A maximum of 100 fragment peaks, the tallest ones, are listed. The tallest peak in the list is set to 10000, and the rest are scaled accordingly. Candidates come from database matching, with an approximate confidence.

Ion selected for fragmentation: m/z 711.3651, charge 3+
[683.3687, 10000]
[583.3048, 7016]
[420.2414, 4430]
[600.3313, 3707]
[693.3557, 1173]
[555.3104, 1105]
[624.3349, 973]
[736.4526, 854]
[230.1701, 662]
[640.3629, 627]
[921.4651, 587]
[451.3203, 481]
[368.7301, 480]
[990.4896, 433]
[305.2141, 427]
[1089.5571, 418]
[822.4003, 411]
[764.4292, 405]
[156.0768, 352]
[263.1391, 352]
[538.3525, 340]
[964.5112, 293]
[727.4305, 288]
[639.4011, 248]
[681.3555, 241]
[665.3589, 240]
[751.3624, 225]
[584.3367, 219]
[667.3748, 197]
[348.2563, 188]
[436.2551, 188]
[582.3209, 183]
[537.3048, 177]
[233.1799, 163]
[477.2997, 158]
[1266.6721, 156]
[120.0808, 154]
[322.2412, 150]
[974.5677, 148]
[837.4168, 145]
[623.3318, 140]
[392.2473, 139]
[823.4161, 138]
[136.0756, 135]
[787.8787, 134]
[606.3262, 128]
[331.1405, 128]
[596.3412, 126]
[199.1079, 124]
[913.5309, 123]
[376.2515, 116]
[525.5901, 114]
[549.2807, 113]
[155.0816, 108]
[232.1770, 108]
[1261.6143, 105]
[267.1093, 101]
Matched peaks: y1 = 451.32 | y2 = 538.35 | y3 = 639.40 | y4 = 736.45 | y4^2+ = 368.73 | b1 = 436.26 | b4 = 751.36 | b5 = 822.40 | b6 = 921.47 | intact tag = 305.21
ID: [TMTpro]-MADEAVC[Trioxidation]VGPAPTSK[TMTpro]
ID confidence: very low
Observed mass: 2131.073 Da

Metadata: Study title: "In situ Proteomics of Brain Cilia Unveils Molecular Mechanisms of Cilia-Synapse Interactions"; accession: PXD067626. The sample was sourced from Mus musculus. Sample conditions: extract: streptavidin-enriched biotinylated proteins; fraction: fraction 5. Proteins were digested with trypsin. Fragmentation used: HCD.